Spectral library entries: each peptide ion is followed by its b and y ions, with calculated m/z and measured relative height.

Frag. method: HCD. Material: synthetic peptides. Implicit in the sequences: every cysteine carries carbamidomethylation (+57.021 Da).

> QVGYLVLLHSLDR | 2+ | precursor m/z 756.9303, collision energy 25
- {"mz": 175.119, "int": 230} <y1>
- {"mz": 228.134, "int": 300} <b2>
- {"mz": 285.156, "int": 120} <b3>
- {"mz": 448.219, "int": 180} <b4>
- {"mz": 476.782, "int": 40} <y8^2>
- {"mz": 490.262, "int": 320} <y4>
- {"mz": 533.324, "int": 130} <y9^2>
- {"mz": 561.303, "int": 240} <b5>
- {"mz": 627.321, "int": 689} <y5>
- {"mz": 643.367, "int": 699} <y11^2>
- {"mz": 660.372, "int": 170} <b6>
- {"mz": 692.901, "int": 170} <y12^2>
- {"mz": 740.405, "int": 599} <y6>
- {"mz": 773.456, "int": 180} <b7>
- {"mz": 853.489, "int": 999} <y7>
- {"mz": 886.540, "int": 130} <b8>
- {"mz": 952.557, "int": 739} <y8>
- {"mz": 1023.599, "int": 110} <b9>
- {"mz": 1065.641, "int": 629} <y9>
- {"mz": 1228.705, "int": 40} <y10>
- {"mz": 1285.726, "int": 679} <y11>

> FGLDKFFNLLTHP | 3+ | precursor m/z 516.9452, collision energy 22
- {"mz": 116.071, "int": 180} <y1>
- {"mz": 205.097, "int": 270} <b2>
- {"mz": 253.130, "int": 60} <y2>
- {"mz": 354.177, "int": 160} <y3>
- {"mz": 467.261, "int": 579} <y4>
- {"mz": 485.245, "int": 240} <b8^2>
- {"mz": 541.787, "int": 160} <b9^2>
- {"mz": 580.345, "int": 230} <y5>
- {"mz": 616.327, "int": 460} <y10^2>
- {"mz": 672.869, "int": 689} <y11^2>
- {"mz": 694.388, "int": 130} <y6>
- {"mz": 701.380, "int": 999} <y12^2>
- {"mz": 708.372, "int": 100} <b6>
- {"mz": 717.382, "int": 120} <b12^2>
- {"mz": 969.483, "int": 150} <b8>

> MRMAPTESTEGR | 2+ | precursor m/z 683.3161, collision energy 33
- {"mz": 175.119, "int": 270} <y1>
- {"mz": 232.140, "int": 749} <y2>
- {"mz": 288.149, "int": 310} <b2>
- {"mz": 361.183, "int": 50} <y3>
- {"mz": 409.188, "int": 50} <b7^2>
- {"mz": 419.189, "int": 100} <b3>
- {"mz": 438.707, "int": 90} <y8^2>
- {"mz": 462.231, "int": 90} <y4>
- {"mz": 490.226, "int": 200} <b4>
- {"mz": 549.263, "int": 350} <y5>
- {"mz": 617.796, "int": 100} <y11^2>
- {"mz": 688.327, "int": 90} <b6>
- {"mz": 779.353, "int": 100} <y7>
- {"mz": 817.370, "int": 350} <b7>
- {"mz": 876.406, "int": 999} <y8>
- {"mz": 904.402, "int": 70} <b8>
- {"mz": 947.443, "int": 350} <y9>
- {"mz": 1005.449, "int": 130} <b9>
- {"mz": 1078.483, "int": 719} <y10>
- {"mz": 1134.492, "int": 539} <b10>
- {"mz": 1191.513, "int": 210} <b11>

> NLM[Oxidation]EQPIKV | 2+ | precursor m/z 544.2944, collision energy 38
- {"mz": 118.086, "int": 50} <y1>
- {"mz": 228.134, "int": 190} <b2>
- {"mz": 246.181, "int": 999} <y2>
- {"mz": 359.265, "int": 50} <y3>
- {"mz": 375.170, "int": 170} <b3>
- {"mz": 456.318, "int": 669} <y4>
- {"mz": 504.212, "int": 80} <b4>
- {"mz": 584.377, "int": 40} <y5>
- {"mz": 632.271, "int": 70} <b5>
- {"mz": 713.419, "int": 120} <y6>
- {"mz": 729.324, "int": 10} <b6>
- {"mz": 842.408, "int": 10} <b7>
- {"mz": 860.455, "int": 180} <y7>

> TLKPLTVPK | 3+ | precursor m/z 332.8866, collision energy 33
- {"mz": 147.113, "int": 270} <y1>
- {"mz": 215.139, "int": 50} <b2>
- {"mz": 244.166, "int": 999} <y2>
- {"mz": 327.713, "int": 50} <y6^2>
- {"mz": 343.234, "int": 100} <y3>
- {"mz": 391.760, "int": 10} <y7^2>
- {"mz": 440.287, "int": 90} <b4>
- {"mz": 444.282, "int": 70} <y4>
- {"mz": 553.371, "int": 30} <b5>
- {"mz": 557.366, "int": 40} <y5>
- {"mz": 654.419, "int": 200} <y6>

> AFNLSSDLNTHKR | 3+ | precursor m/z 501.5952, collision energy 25
- {"mz": 175.119, "int": 30} <y1>
- {"mz": 219.113, "int": 170} <b2>
- {"mz": 303.214, "int": 10} <y2>
- {"mz": 333.156, "int": 120} <b3>
- {"mz": 384.727, "int": 30} <y6^2>
- {"mz": 440.273, "int": 10} <y3>
- {"mz": 442.241, "int": 20} <y7^2>
- {"mz": 446.240, "int": 20} <b4>
- {"mz": 485.757, "int": 130} <y8^2>
- {"mz": 529.273, "int": 599} <y9^2>
- {"mz": 541.320, "int": 10} <y4>
- {"mz": 585.815, "int": 340} <y10^2>
- {"mz": 642.836, "int": 999} <y11^2>
- {"mz": 655.363, "int": 20} <y5>
- {"mz": 716.371, "int": 50} <y12^2>
- {"mz": 768.448, "int": 20} <y6>
- {"mz": 970.506, "int": 20} <y8>
- {"mz": 1057.538, "int": 40} <y9>

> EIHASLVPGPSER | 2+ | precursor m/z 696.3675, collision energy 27
- {"mz": 175.119, "int": 40} <y1>
- {"mz": 380.193, "int": 330} <b3>
- {"mz": 451.230, "int": 180} <b4>
- {"mz": 488.246, "int": 20} <y4>
- {"mz": 538.262, "int": 100} <b5>
- {"mz": 545.268, "int": 40} <y5>
- {"mz": 575.304, "int": 579} <y11^2>
- {"mz": 631.846, "int": 50} <y12^2>
- {"mz": 642.321, "int": 999} <y6>
- {"mz": 651.346, "int": 150} <b6>
- {"mz": 741.389, "int": 260} <y7>
- {"mz": 750.414, "int": 280} <b7>
- {"mz": 854.473, "int": 130} <y8>
- {"mz": 941.505, "int": 370} <y9>
- {"mz": 1012.542, "int": 310} <y10>
- {"mz": 1149.601, "int": 30} <y11>

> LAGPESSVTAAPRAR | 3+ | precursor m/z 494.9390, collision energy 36
- {"mz": 175.119, "int": 170} <y1>
- {"mz": 185.128, "int": 180} <b2>
- {"mz": 242.150, "int": 40} <b3>
- {"mz": 246.156, "int": 20} <y2>
- {"mz": 250.159, "int": 10} <y4^2>
- {"mz": 285.677, "int": 20} <y5^2>
- {"mz": 321.196, "int": 20} <y6^2>
- {"mz": 371.720, "int": 130} <y7^2>
- {"mz": 421.254, "int": 130} <y8^2>
- {"mz": 464.770, "int": 260} <y9^2>
- {"mz": 499.310, "int": 100} <y4>
- {"mz": 508.286, "int": 999} <y10^2>
- {"mz": 570.347, "int": 70} <y5>
- {"mz": 572.807, "int": 619} <y11^2>
- {"mz": 621.333, "int": 270} <y12^2>
- {"mz": 641.384, "int": 90} <y6>
- {"mz": 649.844, "int": 839} <y13^2>
- {"mz": 685.363, "int": 460} <y14^2>
- {"mz": 742.432, "int": 210} <y7>
- {"mz": 841.500, "int": 50} <y8>
- {"mz": 928.532, "int": 50} <y9>
- {"mz": 1015.564, "int": 70} <y10>
- {"mz": 1144.607, "int": 20} <y11>

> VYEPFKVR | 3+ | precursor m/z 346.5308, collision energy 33
- {"mz": 175.119, "int": 220} <y1>
- {"mz": 263.139, "int": 20} <b2>
- {"mz": 274.187, "int": 170} <y2>
- {"mz": 275.179, "int": 30} <y4^2>
- {"mz": 323.705, "int": 430} <y5^2>
- {"mz": 402.282, "int": 330} <y3>
- {"mz": 549.351, "int": 470} <y4>
- {"mz": 646.404, "int": 999} <y5>
- {"mz": 775.446, "int": 50} <y6>

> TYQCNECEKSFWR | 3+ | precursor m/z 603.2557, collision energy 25
- {"mz": 175.119, "int": 60} <y1>
- {"mz": 265.118, "int": 190} <b2>
- {"mz": 361.198, "int": 10} <y2>
- {"mz": 393.177, "int": 30} <b3>
- {"mz": 506.737, "int": 40} <y7^2>
- {"mz": 571.258, "int": 20} <y8^2>
- {"mz": 595.299, "int": 60} <y4>
- {"mz": 628.280, "int": 110} <y9^2>
- {"mz": 708.295, "int": 519} <y10^2>
- {"mz": 723.394, "int": 20} <y5>
- {"mz": 772.324, "int": 999} <y11^2>
- {"mz": 852.436, "int": 20} <y6>
- {"mz": 853.856, "int": 60} <y12^2>

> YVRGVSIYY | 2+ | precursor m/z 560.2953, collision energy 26
- {"mz": 182.081, "int": 400} <y1>
- {"mz": 345.145, "int": 400} <y2>
- {"mz": 388.227, "int": 40} <b7^2>
- {"mz": 469.758, "int": 20} <b8^2>
- {"mz": 575.330, "int": 50} <b5>
- {"mz": 662.362, "int": 90} <b6>
- {"mz": 775.446, "int": 999} <b7>
- {"mz": 857.452, "int": 30} <y7>
- {"mz": 938.509, "int": 649} <b8>